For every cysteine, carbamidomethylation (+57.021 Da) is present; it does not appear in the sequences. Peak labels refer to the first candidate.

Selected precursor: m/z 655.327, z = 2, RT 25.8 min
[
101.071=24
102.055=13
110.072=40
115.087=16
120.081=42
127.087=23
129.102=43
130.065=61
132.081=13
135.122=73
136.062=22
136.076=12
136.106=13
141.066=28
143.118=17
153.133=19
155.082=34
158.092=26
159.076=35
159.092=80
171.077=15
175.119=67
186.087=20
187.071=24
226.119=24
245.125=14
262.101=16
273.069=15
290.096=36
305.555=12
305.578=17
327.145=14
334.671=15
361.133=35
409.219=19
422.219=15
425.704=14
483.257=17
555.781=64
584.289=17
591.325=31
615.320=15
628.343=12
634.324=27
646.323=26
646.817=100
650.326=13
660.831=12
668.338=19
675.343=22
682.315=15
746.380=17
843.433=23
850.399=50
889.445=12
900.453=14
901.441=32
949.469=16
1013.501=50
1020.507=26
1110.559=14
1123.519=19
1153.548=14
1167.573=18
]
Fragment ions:
175.119  y1 +R
409.219  y3 +FS
682.315  y6 +SGE
1153.548  y10
628.343  b5
901.441  b8 +SGE
158.092  y1-NH3
245.125  y2-NH3
646.323  p-H2O^2
646.817  p-NH3^2
101.071  imm(Q)
102.055  imm(E)
120.081  imm(F)
Proposed peptide: RLQTESGEFSR
How sure: 0.55
Other possibilities: none found
Precursor neutral mass: 1308.639 Da

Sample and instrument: Sample origin: Mus musculus. Bone/cartilage: DTT/IAA, 4 M GuHCl, trypsin; plasma and cryomilled skin: urea/SDS extraction, methanol/chloroform precipitation, trypsin; C18 SPE. Nano-LC (50 cm EASY-Spray, 60 min gradient) on Orbitrap Fusion Lumos or Q Exactive HF. Sample details: treatment: pulsed SILAC heavy lysine diet. The digesting enzyme was trypsin. Frag. method: HCD.